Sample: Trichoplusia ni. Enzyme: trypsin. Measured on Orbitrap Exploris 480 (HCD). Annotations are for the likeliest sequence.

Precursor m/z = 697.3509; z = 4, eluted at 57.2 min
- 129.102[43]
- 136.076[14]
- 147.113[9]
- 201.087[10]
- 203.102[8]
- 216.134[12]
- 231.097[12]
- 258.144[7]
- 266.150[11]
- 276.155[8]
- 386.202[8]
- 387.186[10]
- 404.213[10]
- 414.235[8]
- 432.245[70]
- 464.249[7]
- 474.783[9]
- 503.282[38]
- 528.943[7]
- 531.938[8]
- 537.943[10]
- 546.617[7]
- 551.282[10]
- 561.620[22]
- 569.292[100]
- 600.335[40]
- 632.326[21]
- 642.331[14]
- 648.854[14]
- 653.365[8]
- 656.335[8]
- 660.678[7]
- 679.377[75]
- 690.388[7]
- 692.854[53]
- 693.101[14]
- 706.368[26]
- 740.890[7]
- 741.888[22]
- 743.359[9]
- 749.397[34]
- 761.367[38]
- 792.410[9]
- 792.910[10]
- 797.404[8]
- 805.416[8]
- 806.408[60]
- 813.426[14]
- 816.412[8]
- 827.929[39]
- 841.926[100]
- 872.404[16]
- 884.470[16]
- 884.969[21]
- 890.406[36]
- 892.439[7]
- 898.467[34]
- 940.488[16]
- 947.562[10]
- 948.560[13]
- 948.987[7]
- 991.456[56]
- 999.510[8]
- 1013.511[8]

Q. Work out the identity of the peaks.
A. 147.113: y1 +K, 276.155: y2 +E, 404.213: y3 +Q, 503.282: y4 +V, 632.326: y5 +E, 761.367: y6 +E, 890.406: y7 +E, 991.456: y8 +T, 656.335: b5, 940.488: b7 +QR, 648.854: b10++ +KID, 706.368: b11++ +D, 741.888: b12++ +A, 806.408: b13++ +E, 537.943: b13+++, 841.926: b14++ +A, 561.620: b14+++, 898.467: b15++ +L, 948.987: b16++ +T, 1013.511: b17++ +E, 129.102: y1-H2O, 258.144: y2-H2O, 386.202: y3-H2O, 387.186: y3-NH3, 743.359: y6-H2O, 872.404: y7-H2O, 797.404: b13-H2O++, 692.854: precursor-H2O++++, 201.087: int(AE), 203.102: int(TE-CO), 231.097: int(TE), 693.101: precursor-H2O++++ 13C

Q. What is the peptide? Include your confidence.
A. IQREEQRKIDDAEALTEEEVQEK
Certainty: firm
Also possible: none found

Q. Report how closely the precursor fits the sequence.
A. Expected m/z 697.3505; deviation +0.5 ppm.

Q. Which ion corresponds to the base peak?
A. m/z 841.926: b14++, the first 14 residues (IQREEQRKIDDAEA), charge 2+.